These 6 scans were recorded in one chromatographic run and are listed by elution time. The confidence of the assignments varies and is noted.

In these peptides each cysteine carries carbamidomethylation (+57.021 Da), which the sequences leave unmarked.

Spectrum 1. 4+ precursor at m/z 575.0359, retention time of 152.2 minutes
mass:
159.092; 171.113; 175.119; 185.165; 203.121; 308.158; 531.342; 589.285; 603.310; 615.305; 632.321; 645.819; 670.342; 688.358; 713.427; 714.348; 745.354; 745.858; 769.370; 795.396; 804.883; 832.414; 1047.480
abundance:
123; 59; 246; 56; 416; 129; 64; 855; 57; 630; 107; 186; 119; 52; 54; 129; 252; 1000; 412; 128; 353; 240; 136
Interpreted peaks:
175.119 → y1
589.285 → y5
688.358 → y6
1047.480 → y10
615.305 → b5
308.158 → b5^2
769.370 → b14^2
804.883 → b15^2
832.414 → y16-H2O^2
171.113 → int. AV
159.092 → W immonium
Match: RLCQGVEAVVHCAGAVGNWGR as its M+1 isotope
How sure: very likely
Alternatives: none found
PTMs: only the fixed ones | Calculated monoisotopic mass: 2295.1113 Da | Matched intensity: 56% | Protein's organism: Pseudomonas putida | Measured neutral mass: 2296.114 Da (M+1 peak) | Residues whose order the peaks leave open: R1-G5, V6-H11, C12-G14, G17-G20

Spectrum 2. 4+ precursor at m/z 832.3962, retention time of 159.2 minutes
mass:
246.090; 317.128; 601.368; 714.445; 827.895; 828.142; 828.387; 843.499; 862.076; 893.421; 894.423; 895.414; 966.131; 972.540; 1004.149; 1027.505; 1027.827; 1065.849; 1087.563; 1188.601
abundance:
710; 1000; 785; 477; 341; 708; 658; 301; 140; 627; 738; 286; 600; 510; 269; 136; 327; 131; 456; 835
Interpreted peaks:
601.368 → y5
714.445 → y6
843.499 → y7
972.540 → y8
1087.563 → y9
1188.601 → y10
966.131 → y25^3
1027.505 → y27^3
246.090 → b2
317.128 → b3
827.895 → precursor-NH3^4
828.142 → precursor-NH3^4 M+1
828.387 → precursor-NH3^4 M+2
Match: MNALNQAHCEACRADAPKVTDEELAELIR as its M+1 isotope
How sure: toss-up
Alternatives: MNALN[Deamidated]QAHCEACRADAPKVTDEELAELIR (long shot); MNALNQ[Deamidated]AHCEACRADAPKVTDEELAELIR (long shot)
Protein's organism: Pseudomonas putida | Measured neutral mass: 3325.556 Da (M+1 peak)

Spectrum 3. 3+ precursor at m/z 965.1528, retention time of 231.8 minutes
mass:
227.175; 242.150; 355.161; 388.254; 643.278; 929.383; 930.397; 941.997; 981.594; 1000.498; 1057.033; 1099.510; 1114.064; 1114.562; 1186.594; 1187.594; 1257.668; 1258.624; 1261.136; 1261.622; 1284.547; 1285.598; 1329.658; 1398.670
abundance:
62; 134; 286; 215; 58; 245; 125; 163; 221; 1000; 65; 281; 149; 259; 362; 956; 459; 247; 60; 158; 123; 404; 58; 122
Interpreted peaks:
1000.498 → y18^2
1057.033 → y19^2
1114.064 → y20^2
1187.594 → y21^2
1261.136 → y22^2
242.150 → b3
1114.562 → y20^2 M+1
Match: GAIEFFNLPMSDFARGPEDQPLLQAK as its M+2 isotope
How sure: toss-up
Alternatives: none found
Measured neutral mass: 2892.437 Da (M+2 peak)

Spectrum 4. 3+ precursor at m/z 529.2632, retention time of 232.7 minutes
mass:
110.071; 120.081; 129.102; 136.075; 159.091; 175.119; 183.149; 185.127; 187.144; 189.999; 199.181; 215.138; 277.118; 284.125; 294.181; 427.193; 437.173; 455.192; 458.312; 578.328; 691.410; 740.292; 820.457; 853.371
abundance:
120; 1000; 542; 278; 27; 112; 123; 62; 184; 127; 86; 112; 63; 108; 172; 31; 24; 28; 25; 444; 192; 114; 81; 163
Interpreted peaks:
294.181 → y2
578.328 → y5
691.410 → y6
820.457 → y7
455.192 → b6
129.102 → y1-H2O
437.173 → b6-H2O
427.193 → a6
277.118 → int. FE
284.125 → int. PAD
120.081 → F immonium
136.075 → Y immonium
Match: GGGPADYFELGNLFK as its M+1 isotope
How sure: very likely
Alternatives: none found
PTMs: none | Calculated monoisotopic mass: 1583.7620 Da | Matched intensity: 70% | Protein's organism: Pseudomonas putida | Measured neutral mass: 1584.768 Da (M+1 peak) | Residues whose order the peaks leave open: G1-D6, Y7-F8, G11-L13, F14-K15

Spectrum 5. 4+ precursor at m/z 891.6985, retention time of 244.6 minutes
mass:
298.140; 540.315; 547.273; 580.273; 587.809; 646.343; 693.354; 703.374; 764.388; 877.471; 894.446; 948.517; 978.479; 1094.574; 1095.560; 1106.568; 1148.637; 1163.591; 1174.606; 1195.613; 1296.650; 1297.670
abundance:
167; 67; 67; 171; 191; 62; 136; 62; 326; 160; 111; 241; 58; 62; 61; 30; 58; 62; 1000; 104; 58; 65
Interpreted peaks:
580.273 → y4
693.354 → y5
764.388 → y6
877.471 → y7
948.517 → y8
1174.606 → y10
587.809 → y10^2
540.315 → b5
703.374 → b6
298.140 → int. PEA
Match: LAQNLYISAPSMAQHAALACFQPEALAIFEER as its M+3 isotope
How sure: very likely
Alternatives: none found
PTMs: only the fixed ones | Calculated monoisotopic mass: 3559.7592 Da | Matched intensity: 76% | Protein's organism: Pseudomonas putida | Measured neutral mass: 3562.765 Da (M+3 peak) | Residues whose order the peaks leave open: L1-L5, I7-Q22, P23-E24, F29-R32

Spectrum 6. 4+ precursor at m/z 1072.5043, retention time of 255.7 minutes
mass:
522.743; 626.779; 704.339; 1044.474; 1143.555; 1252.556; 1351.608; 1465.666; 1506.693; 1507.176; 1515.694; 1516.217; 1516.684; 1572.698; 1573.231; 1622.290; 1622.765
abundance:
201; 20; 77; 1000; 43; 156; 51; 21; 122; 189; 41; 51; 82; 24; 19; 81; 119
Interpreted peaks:
704.339 → y6
1044.474 → y9
522.743 → y9^2
1143.555 → y10
1515.694 → b28^2
1506.693 → b28-H2O^2
1507.176 → b28-NH3^2
Match: GACNYLCKPADADDVLAALLSEHTDLDTLVPENPMSVDR as its M+1 isotope
How sure: long shot
Alternatives: GACN[Deamidated]YLCKPADADDVLAALLSEHTDLDTLVPENPMSVDR (long shot)
Measured neutral mass: 4285.988 Da (M+1 peak)

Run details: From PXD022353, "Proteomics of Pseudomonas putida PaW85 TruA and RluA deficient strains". Biological source: Pseudomonas putida KT2440. The sample: strain: PaW85 (KT2440 isogenic); material: whole cells; genotype: wild type; medium: M9 glucose + casamino acids; time: mid-log phase. Digestion protease: trypsin. The experiment used LTQ Orbitrap XL as its mass spectrometer.